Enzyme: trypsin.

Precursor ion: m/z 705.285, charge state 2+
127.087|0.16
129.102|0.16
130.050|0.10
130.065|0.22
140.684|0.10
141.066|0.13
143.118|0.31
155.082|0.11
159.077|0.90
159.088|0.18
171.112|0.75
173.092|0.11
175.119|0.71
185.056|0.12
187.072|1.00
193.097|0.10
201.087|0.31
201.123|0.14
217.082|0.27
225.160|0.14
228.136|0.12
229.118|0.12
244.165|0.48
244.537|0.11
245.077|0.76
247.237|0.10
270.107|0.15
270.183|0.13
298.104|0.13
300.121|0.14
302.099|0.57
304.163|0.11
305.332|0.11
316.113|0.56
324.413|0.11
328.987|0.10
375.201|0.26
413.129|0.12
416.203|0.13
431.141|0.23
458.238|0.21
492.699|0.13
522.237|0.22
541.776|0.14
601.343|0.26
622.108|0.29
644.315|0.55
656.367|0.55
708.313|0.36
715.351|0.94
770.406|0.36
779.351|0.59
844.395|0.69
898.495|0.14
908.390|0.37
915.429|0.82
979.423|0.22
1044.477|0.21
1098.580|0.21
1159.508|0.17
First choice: DADEAEAWM(ox)AER
Confidence: 99%
Other contenders: none
Calculated monoisotopic mass: 1408.5565 Da
Matched intensity: 55%
Cleavages seen: 10 of 11
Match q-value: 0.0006
Taxon: Salpingoeca rosetta
Neutral mass: 1408.555 Da
Stretches of unproven order: D1-A2
Annotated peaks: a2 159.077 | y1 175.119 | b2 187.072 | int(ADE-H2O) 298.104 | b3 302.099 | y2 304.163 | int(ADE) 316.113 | y3 375.201 | b4-H2O 413.129 | b4 431.141 | y4-CH4SO 458.238 | y4 522.237 | y5-CH4SO 644.315 | y5 708.313 | y6-CH4SO 715.351 | y6 779.351 | y7-CH4SO 844.395 | y7 908.390 | y8-CH4SO 915.429 | y8 979.423 | y9-CH4SO 1044.477 | y10-CH4SO 1159.508